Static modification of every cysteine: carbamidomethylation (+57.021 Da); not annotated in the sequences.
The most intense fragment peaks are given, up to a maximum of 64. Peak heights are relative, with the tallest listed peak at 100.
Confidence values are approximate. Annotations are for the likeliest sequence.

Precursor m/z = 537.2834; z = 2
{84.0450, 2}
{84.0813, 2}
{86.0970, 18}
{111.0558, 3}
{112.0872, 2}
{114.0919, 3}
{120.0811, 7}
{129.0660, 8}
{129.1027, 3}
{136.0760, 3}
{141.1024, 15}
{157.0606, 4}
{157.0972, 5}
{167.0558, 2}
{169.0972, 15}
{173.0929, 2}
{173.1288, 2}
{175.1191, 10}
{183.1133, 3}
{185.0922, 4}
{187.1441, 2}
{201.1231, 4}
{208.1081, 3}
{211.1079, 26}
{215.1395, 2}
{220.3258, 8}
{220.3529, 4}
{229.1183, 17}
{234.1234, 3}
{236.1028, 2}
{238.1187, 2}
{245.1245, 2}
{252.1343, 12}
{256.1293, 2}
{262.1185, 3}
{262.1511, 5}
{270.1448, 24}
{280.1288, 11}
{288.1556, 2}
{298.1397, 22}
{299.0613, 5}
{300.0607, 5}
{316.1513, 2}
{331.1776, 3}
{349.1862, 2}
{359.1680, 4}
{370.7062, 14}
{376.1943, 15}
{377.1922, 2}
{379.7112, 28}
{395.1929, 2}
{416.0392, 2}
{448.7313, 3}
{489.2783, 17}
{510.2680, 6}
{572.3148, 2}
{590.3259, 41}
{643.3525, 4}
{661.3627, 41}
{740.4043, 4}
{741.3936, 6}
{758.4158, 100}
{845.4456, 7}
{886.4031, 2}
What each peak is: 86.0970 imm. L/I, 112.0872 imm. R-NH3, 114.0919 a1, 141.1024 internal PA-CO, 157.0972 internal SP-CO, 169.0972 internal PA, 173.0929 internal AT, 175.1191 y1, 185.0922 internal SP, 187.1441 internal TL-CO, 201.1231 a2, 211.1079 b2-H2O, 215.1395 internal TL, 229.1183 b2, 238.1187 internal SPA-H2O, 245.1245 y2-NH3, 252.1343 internal PAT-H2O, 256.1293 internal SPA, 262.1511 y2, 270.1448 internal PAT, 288.1556 a3, 298.1397 b3-H2O, 316.1513 b3, 359.1680 y3-NH3, 370.7062 y7-H2O 2+, 376.1943 y3, 379.7112 y7 2+, 395.1929 b4-H2O, 489.2783 y4, 572.3148 y5-H2O, 590.3259 y5, 643.3525 y6-H2O, 661.3627 y6, 740.4043 y7-H2O, 741.3936 y7-NH3, 758.4158 y7, 845.4456 y8
Sequences that fit:
1. [Formyl]-LSSPATLNSR	favoured
2. LS[Formyl]SPATLNSR	outside chance
These differ only in where the modification sits.

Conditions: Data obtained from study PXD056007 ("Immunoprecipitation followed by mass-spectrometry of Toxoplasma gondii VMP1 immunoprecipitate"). Taxon: Toxoplasma gondii RH. Sample details: strain: RH TIR1; material: tachyzoites grown in human foreskin fibroblasts; genotype: VMP1 auxin-inducible degron, HA-tagged; treatment: no auxin (IAA); time: 48 h post-infection; extract: anti-HA immunoprecipitate. The peptides come from proteins digested with trypsin. MS/MS on Q Exactive HF, fragmentation by HCD.